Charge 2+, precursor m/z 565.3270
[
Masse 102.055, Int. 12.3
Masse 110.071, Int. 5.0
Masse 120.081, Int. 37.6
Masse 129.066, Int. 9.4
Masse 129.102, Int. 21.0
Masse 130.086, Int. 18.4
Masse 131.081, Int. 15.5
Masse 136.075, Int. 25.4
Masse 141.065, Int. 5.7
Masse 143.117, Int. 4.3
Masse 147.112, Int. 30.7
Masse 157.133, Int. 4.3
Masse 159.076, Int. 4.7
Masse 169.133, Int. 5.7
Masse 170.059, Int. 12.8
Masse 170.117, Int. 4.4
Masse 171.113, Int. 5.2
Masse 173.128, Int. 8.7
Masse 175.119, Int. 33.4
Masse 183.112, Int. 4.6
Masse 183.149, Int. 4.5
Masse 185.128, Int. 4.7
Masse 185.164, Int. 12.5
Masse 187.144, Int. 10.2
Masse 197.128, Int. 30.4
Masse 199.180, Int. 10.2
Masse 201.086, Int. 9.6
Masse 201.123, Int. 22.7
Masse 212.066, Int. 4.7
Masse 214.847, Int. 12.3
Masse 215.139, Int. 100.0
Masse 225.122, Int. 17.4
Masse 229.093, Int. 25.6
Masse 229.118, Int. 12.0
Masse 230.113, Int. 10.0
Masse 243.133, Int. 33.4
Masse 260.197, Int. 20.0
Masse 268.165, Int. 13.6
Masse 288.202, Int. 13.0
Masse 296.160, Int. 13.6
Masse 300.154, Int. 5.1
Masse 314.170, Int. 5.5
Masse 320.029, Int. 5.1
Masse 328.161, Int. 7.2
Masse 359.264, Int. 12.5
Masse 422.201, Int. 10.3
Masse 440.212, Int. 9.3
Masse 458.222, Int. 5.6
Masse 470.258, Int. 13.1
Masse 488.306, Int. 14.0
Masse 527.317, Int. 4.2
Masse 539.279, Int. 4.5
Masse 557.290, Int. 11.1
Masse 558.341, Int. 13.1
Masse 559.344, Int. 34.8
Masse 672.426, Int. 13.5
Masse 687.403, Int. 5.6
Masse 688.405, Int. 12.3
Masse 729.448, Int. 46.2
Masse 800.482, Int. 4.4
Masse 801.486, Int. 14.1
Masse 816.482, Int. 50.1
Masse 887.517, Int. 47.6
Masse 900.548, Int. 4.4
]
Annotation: a1 at 102.055, y1-H2O at 129.102, y1-NH3 at 130.086, int AS-CO at 131.081, int AS-H2O at 141.065, int GL-CO at 143.117, y1 at 147.112, int LA-CO at 157.133, int AS at 159.076, int GL at 171.113, int LA at 185.128, int AE at 201.086, int EV-CO at 201.123, a2 at 215.139, b2-H2O at 225.122, int EV at 229.118, b2 at 243.133, y2 at 260.197, b3-H2O at 296.160, int AEV at 300.154, b3 at 314.170, y3 at 359.264, b5-H2O at 440.212, b5 at 458.222, y4 at 488.306, y5 at 559.344, y6 at 672.426, y7 at 729.448, y8 at 816.482, y9 at 887.517
Possible identities:
#1 ELASGLAEVIK - highly likely, 90%
#2 ELSAGLAEVIK - less likely, 5%
Mods: none
Formula: C50H88N12O17
Calculated monoisotopic mass: 1128.6390 Da
Matched intensity: 60%
Bonds covered: 9 of 10
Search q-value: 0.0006
Order not shown by the fragments: E1-L2

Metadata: The digest was prepared with trypsin. MS instrument: Q Exactive HF.